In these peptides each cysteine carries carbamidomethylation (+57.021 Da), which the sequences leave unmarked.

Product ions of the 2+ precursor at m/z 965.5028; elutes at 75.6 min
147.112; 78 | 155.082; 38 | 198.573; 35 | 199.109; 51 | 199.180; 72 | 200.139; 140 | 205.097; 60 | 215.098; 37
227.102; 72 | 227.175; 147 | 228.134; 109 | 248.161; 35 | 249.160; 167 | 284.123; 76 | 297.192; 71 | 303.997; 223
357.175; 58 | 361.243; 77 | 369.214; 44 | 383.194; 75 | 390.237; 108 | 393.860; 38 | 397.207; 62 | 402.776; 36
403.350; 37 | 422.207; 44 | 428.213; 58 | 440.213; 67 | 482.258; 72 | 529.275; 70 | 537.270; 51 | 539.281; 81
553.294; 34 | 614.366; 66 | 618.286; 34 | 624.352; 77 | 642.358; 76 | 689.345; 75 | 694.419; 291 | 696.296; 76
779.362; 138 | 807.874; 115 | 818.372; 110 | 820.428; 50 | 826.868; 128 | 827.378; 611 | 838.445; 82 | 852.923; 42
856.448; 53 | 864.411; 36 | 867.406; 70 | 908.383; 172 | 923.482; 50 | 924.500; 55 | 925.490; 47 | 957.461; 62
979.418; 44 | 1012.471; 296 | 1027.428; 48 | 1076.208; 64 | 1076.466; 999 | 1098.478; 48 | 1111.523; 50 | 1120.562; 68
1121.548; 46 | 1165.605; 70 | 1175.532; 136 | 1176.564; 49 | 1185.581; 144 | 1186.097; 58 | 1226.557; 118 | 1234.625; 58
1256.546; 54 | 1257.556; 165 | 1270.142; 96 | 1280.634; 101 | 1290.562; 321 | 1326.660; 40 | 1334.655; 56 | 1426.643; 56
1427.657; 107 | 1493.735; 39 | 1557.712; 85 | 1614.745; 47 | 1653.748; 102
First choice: ILYLM[Oxidation]DEINDPHVTIK - strong, 90%
Elemental formula: C87H140N20O27S
Precursor mass error: -0.4 ppm
Intensity explained: 22%
Backbone bonds with an ion: 10 of 15
Source protein: Cytochrome c oxidase subunit 2 (mt-co2, Q9MIY7)
Location: 83-98
Organism: Danio rerio
Observed mass: 1928.991 Da
Residues the ladder does not order: E7-I8, P11-V13, T14-I15
Labelled peaks: 827.378 b14-NH3(2+), 694.419 y6, 227.175 b2, 390.237 b3, 1427.657 y12, 1653.748 b14-NH3, 1280.634 y11, 147.112 y1, 361.243 y3, 199.180 a2, 1165.605 y10, 923.482 y8, 1121.548 b9
Likely interfering peptide: GFIGPGIDVPAPDM[Oxidation]STGER, 2+, precursor 966.46. Ions: 205.097 b2, 529.275 b6, 642.358 b7, 696.296 y6, 856.448 b9, 1076.466 y10, 1175.532 y11, 1290.562 y12, 1557.712 y15

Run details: Derived from Danio rerio. Study of the role of Bbs1/BBSome in zebrafish photoreceptor outer segment protein composition. Outer segments were mechanically isolated and sucrose-gradient enriched from adult (5 month) zygotic bbs1 mutants and wild-type sibling controls (4 pooled samples each) and analysed by label-free quantitative proteomics. The sample: material: photoreceptor outer segments (retina); genotype: bbs1 knockout; time: adult, 5 months; extract: sucrose gradient enriched outer segments. The digesting enzyme was trypsin. Spectra from Q Exactive HF, fragmentation method HCD.